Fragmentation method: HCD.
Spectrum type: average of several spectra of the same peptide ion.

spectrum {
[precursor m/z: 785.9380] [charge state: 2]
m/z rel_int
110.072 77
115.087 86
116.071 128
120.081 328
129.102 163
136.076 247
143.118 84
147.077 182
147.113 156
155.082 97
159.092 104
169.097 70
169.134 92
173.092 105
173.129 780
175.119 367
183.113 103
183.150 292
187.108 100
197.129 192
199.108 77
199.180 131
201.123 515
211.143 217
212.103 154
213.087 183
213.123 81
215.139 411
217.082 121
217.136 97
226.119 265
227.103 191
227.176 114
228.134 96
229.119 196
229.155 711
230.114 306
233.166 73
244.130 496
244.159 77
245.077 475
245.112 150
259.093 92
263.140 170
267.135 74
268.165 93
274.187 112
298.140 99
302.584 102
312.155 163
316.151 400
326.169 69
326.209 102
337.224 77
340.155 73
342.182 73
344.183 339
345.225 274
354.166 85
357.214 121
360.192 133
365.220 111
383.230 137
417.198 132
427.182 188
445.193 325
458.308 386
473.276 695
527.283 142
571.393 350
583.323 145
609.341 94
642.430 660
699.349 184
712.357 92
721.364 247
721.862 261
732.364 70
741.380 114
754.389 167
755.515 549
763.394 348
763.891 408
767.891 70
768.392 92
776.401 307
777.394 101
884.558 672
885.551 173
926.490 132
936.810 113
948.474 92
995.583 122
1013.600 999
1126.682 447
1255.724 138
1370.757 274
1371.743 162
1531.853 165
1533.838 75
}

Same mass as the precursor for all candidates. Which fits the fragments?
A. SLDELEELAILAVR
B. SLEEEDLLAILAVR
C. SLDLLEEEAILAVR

Best fit: A
Looking at matched b and y ions, we get 15 for A, 9 for B and 10 for C.

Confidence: 99%
What each peak is:
m/z 1013.60: y9
m/z 173.13: a2
m/z 884.56: y8
m/z 642.43: y6
m/z 755.52: y7
m/z 201.12: b2
m/z 1126.68: y10
m/z 316.15: b3
m/z 458.31: y4
m/z 175.12: y1
m/z 571.39: y5
m/z 445.19: b4
m/z 345.23: y3
m/z 1370.76: y12
m/z 427.18: b4-H2O
m/z 885.55: y8 13C
m/z 1371.74: y12 13C
m/z 1255.72: y11
m/z 417.20: a4
m/z 995.58: y9-H2O
m/z 274.19: y2
m/z 183.11: b2-H2O
m/z 298.14: b3-H2O